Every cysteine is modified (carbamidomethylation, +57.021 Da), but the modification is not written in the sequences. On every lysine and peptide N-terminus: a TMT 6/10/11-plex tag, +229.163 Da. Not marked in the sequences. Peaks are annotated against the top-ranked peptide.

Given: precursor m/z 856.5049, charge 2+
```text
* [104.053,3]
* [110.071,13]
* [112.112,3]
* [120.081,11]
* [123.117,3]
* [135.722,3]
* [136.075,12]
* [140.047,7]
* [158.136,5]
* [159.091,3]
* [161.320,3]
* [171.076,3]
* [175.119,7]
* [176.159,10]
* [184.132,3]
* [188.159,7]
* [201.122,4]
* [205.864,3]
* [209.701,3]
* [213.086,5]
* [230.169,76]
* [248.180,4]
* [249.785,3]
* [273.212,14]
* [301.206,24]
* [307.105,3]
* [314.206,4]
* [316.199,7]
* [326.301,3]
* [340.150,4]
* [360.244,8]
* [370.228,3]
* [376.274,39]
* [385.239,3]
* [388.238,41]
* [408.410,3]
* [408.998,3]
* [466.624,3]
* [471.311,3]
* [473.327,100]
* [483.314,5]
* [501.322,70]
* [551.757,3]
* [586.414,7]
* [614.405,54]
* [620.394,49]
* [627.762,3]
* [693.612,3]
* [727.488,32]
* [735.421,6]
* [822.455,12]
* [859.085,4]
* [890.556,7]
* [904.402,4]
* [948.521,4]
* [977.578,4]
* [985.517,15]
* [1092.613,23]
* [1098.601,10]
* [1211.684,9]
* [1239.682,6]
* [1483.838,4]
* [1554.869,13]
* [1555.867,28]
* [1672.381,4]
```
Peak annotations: 473.327 y2, 230.169 whole tag, 501.322 b3, 614.405 b4, 620.394 y3, 388.238 b2, 376.274 y1, 727.488 b5, 301.206 b1, 1092.613 b8, 985.517 y6, 273.212 a1, 136.075 immonium Y, 822.455 y5, 120.081 immonium F, 1098.601 y7, 1211.684 y8, 360.244 a2, 586.414 a4, 890.556 b6, 735.421 y4, 1239.682 b9, 483.314 b3-H2O, 977.578 b7, 201.122 int. SL, 314.206 int. SLI, 370.228 b2-H2O
Best hit: ASLIIYSDFPK (99%)
Molecular formula: C76[13C]8H132N14[15N]2O21 | Monoisotopic mass: 1710.9962 Da | Residues whose order the peaks leave open: none

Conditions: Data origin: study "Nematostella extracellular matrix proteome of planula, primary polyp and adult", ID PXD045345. The sample material stems from Nematostella vectensis. Recorded for this sample: material: decellularized mesoglea (extracellular matrix). Peptides were produced with trypsin as the protease. The instrument was Q Exactive.